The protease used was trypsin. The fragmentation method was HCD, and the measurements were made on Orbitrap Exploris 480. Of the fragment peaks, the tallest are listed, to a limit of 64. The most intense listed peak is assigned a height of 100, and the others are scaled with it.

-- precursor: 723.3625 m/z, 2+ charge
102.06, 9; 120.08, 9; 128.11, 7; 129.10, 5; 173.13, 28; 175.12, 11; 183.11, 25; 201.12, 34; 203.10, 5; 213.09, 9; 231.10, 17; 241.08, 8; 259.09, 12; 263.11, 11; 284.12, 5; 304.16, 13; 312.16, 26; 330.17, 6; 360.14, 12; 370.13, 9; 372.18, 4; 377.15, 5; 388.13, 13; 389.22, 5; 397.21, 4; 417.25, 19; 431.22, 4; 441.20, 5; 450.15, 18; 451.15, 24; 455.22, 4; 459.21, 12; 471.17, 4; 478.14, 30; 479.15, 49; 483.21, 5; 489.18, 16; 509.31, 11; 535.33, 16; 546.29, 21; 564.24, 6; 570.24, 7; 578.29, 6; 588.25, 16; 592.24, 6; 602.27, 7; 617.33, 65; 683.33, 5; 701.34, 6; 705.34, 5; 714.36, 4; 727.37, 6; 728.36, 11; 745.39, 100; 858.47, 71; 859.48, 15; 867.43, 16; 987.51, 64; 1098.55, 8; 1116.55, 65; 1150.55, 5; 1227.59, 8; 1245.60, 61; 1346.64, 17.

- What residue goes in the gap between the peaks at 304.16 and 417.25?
  Peak-to-peak difference 113.09; matches leucine or isoleucine (L/I), residue mass 113.08.

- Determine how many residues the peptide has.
  12 residues long.

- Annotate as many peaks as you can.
  175.12 is y1 +R; 304.16 is y2 +E; 417.25 is y3 +I; 546.29 is y4 +E; 617.33 is y5 +A; 745.39 is y6 +Q; 858.47 is y7 +I; 987.51 is y8 +E; 1116.55 is y9 +E; 1245.60 is y10 +E; 1346.64 is y11 +T; 201.12 is b2 +VT; 330.17 is b3 +E; 459.21 is b4 +E; 588.25 is b5 +E; 701.34 is b6 +I; 727.37 is y6-H2O; 728.36 is y6-NH3; 1098.55 is y9-H2O; 1227.59 is y10-H2O; 183.11 is b2-H2O; 312.16 is b3-H2O; 441.20 is b4-H2O; 570.24 is b5-H2O; 683.33 is b6-H2O; 173.13 is a2; 714.36 is p-H2O²⁺; 203.10 is int(TE-CO); 213.09 is int(TE-H2O); 231.10 is int(TE); 241.08 is int(EE-H2O); 259.09 is int(EE); 360.14 is int(TEE); 370.13 is int(EEE-H2O); 388.13 is int(EEE); 489.18 is int(TEEE); 102.06 is immonium E

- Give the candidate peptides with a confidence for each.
    VTEEEIQAEIER (99%)